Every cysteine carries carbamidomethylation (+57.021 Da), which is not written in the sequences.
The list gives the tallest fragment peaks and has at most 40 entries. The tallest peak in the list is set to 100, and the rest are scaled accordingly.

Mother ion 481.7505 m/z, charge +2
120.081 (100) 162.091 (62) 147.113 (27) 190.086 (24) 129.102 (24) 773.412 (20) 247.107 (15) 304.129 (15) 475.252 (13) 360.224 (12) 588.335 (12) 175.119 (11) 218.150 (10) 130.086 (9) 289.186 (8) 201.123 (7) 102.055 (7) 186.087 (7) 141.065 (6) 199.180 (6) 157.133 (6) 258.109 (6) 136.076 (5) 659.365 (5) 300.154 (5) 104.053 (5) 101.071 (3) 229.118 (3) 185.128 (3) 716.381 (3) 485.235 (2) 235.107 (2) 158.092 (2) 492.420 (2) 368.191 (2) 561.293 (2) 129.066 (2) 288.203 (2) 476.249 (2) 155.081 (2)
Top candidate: [+42.0106]-FGGALDAAAK
ID confidence: confident, 99%
Modified residues: acetylation on the N-terminus
Formula: C43H67N11O14
Theoretical neutral mass: 961.4869 Da
Error: -0.5 ppm
Bonds covered: 9 of 9
Order taken from the database: none
Ion assignments:
120.081 (100)[imm(F)] 162.091 (62)[a1] 147.113 (27)[y1] 190.086 (24)[b1] 129.102 (24)[y1-18] 773.412 (20)[y9] 247.107 (15)[b2] 304.129 (15)[b3] 475.252 (13)[y5] 360.224 (12)[y4] 588.335 (12)[y6] 175.119 (11)[unassigned] 218.150 (10)[y2] 130.086 (9)[y1-17] 289.186 (8)[y3] 201.123 (7)[y2-17] 102.055 (7)[unassigned] 186.087 (7)[int(GGA)] 141.065 (6)[unassigned] 199.180 (6)[unassigned] 157.133 (6)[int(AL-28)] 258.109 (6)[int(DAA)] 136.076 (5)[unassigned] 659.365 (5)[y7] 300.154 (5)[int(ALD)] 104.053 (5)[unassigned] 101.071 (3)[int(GA-28)] 229.118 (3)[int(LD)] 185.128 (3)[int(AL)] 716.381 (3)[unassigned] 485.235 (2)[unassigned] 235.107 (2)[unassigned] 158.092 (2)[unassigned] 492.420 (2)[unassigned] 368.191 (2)[unassigned] 561.293 (2)[unassigned] 129.066 (2)[int(GA)] 288.203 (2)[unassigned] 476.249 (2)[unassigned] 155.081 (2)[unassigned]

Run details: Species sampled: Homo sapiens. Sample conditions: run type: fraction series; material: post-mortem brain tissue; clinical group: dementia; fraction: ERLIC fraction 07. Proteolytic enzyme: trypsin. Fragment ions were generated by HCD.